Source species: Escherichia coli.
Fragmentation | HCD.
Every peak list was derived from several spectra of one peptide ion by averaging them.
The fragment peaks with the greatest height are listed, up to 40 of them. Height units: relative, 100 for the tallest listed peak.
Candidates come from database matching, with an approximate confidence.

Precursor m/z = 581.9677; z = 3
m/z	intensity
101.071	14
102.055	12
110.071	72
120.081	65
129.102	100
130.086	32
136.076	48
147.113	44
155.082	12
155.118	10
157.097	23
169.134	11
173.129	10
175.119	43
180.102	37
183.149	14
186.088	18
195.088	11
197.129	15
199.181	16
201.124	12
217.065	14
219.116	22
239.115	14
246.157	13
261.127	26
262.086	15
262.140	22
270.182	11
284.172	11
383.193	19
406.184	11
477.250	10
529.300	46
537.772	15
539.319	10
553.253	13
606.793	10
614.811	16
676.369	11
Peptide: GVLM(ox)VPGHNFFPGLDK, 99%
Chemical formula: C81H122N20O21S | Theoretical neutral mass: 1742.8814 Da | From protein: Valine--pyruvate aminotransferase (avtA, P09053) | Location: 363-378
What each peak is:
  129.10 a2
  110.07 H immonium
  120.08 F immonium
  529.30 y5
  147.11 y1
  130.09 y1-NH3
  261.13 internal-LM(ox)
  157.10 b2
  262.14 y2
  383.19 internal-PGLD
  614.81 y11²⁺
  537.77 y9²⁺
  197.13 internal-VP
  553.25 internal-PGHNF
  155.08 internal-PG
  676.37 y6
  270.18 b3
  406.18 internal-PGHN
  169.13 internal-VP-CO
  195.09 internal-GH